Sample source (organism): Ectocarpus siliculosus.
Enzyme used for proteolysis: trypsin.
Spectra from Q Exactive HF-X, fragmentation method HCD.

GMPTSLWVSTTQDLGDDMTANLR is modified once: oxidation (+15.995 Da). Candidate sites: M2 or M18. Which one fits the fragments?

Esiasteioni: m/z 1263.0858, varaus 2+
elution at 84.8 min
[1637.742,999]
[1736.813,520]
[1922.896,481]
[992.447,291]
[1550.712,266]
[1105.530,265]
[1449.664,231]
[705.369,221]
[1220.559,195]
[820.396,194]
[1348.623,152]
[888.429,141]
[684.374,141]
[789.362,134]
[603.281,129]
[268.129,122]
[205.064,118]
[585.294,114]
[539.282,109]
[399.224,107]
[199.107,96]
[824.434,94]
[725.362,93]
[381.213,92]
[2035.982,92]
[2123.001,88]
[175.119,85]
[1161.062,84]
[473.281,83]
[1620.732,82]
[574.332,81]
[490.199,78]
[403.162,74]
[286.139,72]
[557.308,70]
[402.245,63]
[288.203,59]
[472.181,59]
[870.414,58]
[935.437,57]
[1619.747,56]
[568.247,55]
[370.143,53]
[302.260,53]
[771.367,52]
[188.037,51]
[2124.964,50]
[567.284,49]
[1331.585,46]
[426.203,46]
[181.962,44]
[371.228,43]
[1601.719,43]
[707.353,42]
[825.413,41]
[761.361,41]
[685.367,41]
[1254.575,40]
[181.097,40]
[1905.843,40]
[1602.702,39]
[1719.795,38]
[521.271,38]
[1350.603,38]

The site is M2, and the peptide is written GM[+15.9949]PTSLWVSTTQDLGDDMTANLR. When tested against y15 at 1637.742, y16 at 1736.813 and y17 at 1922.896, the placement at M2 holds and the placement at M18 does not.

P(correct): 0.99
Identified fragments:
175.119,y1
181.097,internal PT-H2O
199.107,internal PT
205.064,b2
268.129,internal PTS-H2O
286.139,internal PTS
288.203,y2
399.224,internal PTSL
402.245,y3
403.162,b4
472.181,b5-H2O
473.281,y4
490.199,b5
539.282,b6-CH4SO
557.308,y5-NH3
574.332,y5
603.281,b6
684.374,internal PTSLWV
705.369,y6
725.362,b7-CH4SO
761.361,a7
789.362,b7
820.396,y7
824.434,b8-CH4SO
870.414,b8-H2O
888.429,b8
935.437,y8
992.447,y9
1105.530,y10
1161.062,y21^2+
1220.559,y11
1254.575,prec-NH3^2+
1331.585,y12-NH3
1348.623,y12
1449.664,y13
1550.712,y14
1619.747,y15-H2O
1620.732,y15-NH3
1637.742,y15
1719.795,y16-NH3
1736.813,y16
1905.843,y17-NH3
1922.896,y17
2035.982,y18
2123.001,y19